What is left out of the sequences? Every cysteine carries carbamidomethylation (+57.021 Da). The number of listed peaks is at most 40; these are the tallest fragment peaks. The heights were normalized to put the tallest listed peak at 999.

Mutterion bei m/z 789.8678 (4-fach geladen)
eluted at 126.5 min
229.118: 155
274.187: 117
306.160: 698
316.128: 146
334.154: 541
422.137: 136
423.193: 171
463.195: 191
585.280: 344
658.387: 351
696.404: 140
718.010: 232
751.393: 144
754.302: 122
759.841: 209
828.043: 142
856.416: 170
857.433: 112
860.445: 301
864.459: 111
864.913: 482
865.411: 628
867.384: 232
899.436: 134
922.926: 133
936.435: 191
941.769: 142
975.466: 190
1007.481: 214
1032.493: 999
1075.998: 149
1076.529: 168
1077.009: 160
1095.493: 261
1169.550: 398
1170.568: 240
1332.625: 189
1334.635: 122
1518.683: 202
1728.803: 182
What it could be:
#1 FWEVISDEHGIDPIGEYHGDSDLQLER (almost certain, 99%)
Modifications: none | Molecular formula: C140H202N36O48 | Error: -1.6 ppm | Source protein: Tubulin beta chain (MEDL_33611, A0A8S3SIJ5) | Location: 20-46 | Taxon: Mytilus edulis | Neutral mass: 3155.442 Da | Order not fixed by the main ion series: F1-W2, V4-I5, S6-E8, G10-D12, P13-I14, G15-E16, S21-D22, L23-R27
Explained peaks: 229.12 (int(EV)); 306.16 (a2+); 316.13 (int(WE)); 334.15 (b2+); 463.20 (b3+); 585.28 (y10++); 658.39 (y5+); 759.84 (y13++); 828.04 (y22+++); 860.45 (y7+); 864.91 (y15++); 865.41 (y15++ M+1); 941.77 (y25+++); 975.47 (y8+); 1007.48 (y18++); 1032.49 (y9+); 1076.00 (y19++); 1169.55 (y10+); 1332.63 (y11+); 1518.68 (y13+); 1728.80 (y15+)

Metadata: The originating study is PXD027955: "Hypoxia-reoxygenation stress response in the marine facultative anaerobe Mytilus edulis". The sample comes from Mytilus edulis. The study tests how isolated mitochondria of the blue mussel respond to acute hypoxia-reoxygenation stress (10 min anoxia then 15 min reoxygenation) compared with normoxic controls. Enriched mitochondrial phosphoproteins were analysed by label-free LC-MS/MS in five biological replicates per condition. Proteins were digested with trypsin. The spectra were recorded on Q Exactive.